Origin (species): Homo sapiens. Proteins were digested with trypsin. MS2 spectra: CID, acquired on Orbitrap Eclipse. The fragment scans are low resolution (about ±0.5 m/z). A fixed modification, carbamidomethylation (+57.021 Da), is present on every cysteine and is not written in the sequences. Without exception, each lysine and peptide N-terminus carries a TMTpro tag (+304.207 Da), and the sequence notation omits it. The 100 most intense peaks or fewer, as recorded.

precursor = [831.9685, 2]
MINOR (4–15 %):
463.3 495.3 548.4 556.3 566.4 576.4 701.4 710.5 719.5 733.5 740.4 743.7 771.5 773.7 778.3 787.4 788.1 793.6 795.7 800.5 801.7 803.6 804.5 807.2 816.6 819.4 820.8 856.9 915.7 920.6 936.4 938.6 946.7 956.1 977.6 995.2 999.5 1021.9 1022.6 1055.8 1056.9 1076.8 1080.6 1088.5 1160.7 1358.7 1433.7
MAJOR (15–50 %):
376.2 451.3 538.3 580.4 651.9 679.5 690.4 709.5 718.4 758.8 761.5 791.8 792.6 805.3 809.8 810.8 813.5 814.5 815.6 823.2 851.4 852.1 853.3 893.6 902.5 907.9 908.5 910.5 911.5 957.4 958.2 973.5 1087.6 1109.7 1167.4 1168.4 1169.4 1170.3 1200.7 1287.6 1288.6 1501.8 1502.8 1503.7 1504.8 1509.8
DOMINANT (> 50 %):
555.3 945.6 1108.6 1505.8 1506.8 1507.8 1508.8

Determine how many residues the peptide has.
12 residues in total.

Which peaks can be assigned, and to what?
{"555.3": "y4+", "718.4": "y5+", "902.5": "y7+", "973.5": "y8+", "1087.6": "y9+", "1200.7": "y10+", "1287.6": "y11+", "376.2": "b1+", "463.3": "b2+", "576.4": "b3+", "690.4": "b4+", "761.5": "b5+", "945.6": "b7+", "1108.6": "b8+", "538.3": "y4-NH3+", "701.4": "y5-NH3+", "548.4": "a3+", "733.5": "a5+", "814.5": "b6-H2O+ or y6-NH3+", "823.2": "parent-H2O++", "556.3": "y4+ isotope", "719.5": "y5+ isotope", "946.7": "b7+ isotope", "1088.5": "y9+ isotope", "1109.7": "b8+ isotope", "1288.6": "y11+ isotope"}

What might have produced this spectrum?
ASLNAALYPPWR (very strong, 99%)

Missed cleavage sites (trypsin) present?
The peptide contains none.